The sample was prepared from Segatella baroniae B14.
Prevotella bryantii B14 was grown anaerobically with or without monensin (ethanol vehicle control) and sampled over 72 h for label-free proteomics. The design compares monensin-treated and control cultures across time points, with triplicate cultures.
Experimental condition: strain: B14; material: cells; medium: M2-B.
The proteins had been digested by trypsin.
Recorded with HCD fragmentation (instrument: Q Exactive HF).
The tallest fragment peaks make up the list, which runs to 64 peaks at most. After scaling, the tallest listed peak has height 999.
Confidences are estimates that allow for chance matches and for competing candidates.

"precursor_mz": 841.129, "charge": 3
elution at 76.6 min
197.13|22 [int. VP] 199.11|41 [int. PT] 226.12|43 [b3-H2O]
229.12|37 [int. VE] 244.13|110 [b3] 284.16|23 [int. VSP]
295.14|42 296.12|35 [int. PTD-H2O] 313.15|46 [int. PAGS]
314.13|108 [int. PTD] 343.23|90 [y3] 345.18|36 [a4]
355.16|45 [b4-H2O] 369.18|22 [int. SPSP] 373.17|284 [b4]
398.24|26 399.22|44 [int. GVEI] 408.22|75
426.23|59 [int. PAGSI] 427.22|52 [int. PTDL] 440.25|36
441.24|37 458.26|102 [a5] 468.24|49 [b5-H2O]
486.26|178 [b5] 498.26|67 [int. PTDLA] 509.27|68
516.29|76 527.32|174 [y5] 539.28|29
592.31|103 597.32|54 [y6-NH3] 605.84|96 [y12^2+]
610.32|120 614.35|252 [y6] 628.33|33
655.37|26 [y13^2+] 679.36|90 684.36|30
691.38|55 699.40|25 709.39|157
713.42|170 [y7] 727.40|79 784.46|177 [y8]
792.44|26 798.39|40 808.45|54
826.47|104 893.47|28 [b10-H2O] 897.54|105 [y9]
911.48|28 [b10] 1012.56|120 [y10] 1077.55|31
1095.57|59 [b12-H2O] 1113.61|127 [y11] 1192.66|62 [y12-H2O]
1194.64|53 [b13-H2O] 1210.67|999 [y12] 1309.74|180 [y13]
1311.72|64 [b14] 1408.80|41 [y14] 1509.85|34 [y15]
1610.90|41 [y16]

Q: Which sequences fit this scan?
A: SGVEIPAGSITTVVPTDLAVSPSPVK
Confidence: 0.99